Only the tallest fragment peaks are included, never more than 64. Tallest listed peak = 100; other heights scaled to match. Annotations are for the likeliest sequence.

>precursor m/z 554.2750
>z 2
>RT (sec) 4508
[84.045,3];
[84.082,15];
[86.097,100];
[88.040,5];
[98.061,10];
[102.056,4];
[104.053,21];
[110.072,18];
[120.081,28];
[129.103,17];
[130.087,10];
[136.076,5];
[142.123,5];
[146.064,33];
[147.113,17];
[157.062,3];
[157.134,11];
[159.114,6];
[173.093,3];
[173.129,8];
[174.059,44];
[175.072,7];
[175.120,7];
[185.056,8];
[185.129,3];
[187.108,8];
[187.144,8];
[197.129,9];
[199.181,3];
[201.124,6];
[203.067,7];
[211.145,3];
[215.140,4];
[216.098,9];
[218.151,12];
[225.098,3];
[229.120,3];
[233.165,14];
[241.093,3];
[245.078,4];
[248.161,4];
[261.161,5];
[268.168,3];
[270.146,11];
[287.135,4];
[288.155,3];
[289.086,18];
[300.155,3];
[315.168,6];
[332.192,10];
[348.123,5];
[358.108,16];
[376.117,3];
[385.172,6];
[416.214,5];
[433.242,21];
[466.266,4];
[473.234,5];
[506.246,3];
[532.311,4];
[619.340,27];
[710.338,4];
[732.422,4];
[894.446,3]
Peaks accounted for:
147.113  y1 +K
248.161  y2 +T
532.311  y5 +GQV
619.340  y6 +S
732.422  y7 +I
174.059  b1 +[Acetyl]-M
376.117  b3 +SD
129.103  y1-H2O
130.087  y1-NH3
358.108  b3-H2O
146.064  a1
348.123  a3
173.129  int. IS-CO
175.072  int. SD-CO
185.056  int. SD-H2O
201.124  int. IS
203.067  int. SD
229.120  int. DI
84.045  imm(Q-NH3)
84.082  imm(K-NH3)
86.097  imm(L/I)
88.040  imm(D)
104.053  imm(M)
Leading candidate: [Acetyl]-MSDISGQVTK (98%)
Modifications: acetylation on the N-terminus | Molecular formula: C45H78N12O18S | Monoisotopic mass: 1106.5278 Da | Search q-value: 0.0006 | Taxon: Homo sapiens | Measured neutral mass: 1106.535 Da | Residues whose order the peaks leave open: S2-D3, G6-V8

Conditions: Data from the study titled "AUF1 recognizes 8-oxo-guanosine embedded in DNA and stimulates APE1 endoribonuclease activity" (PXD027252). The sample was obtained from Homo sapiens. Protease for the digest: trypsin. Instrument and fragmentation method: Q Exactive, HCD.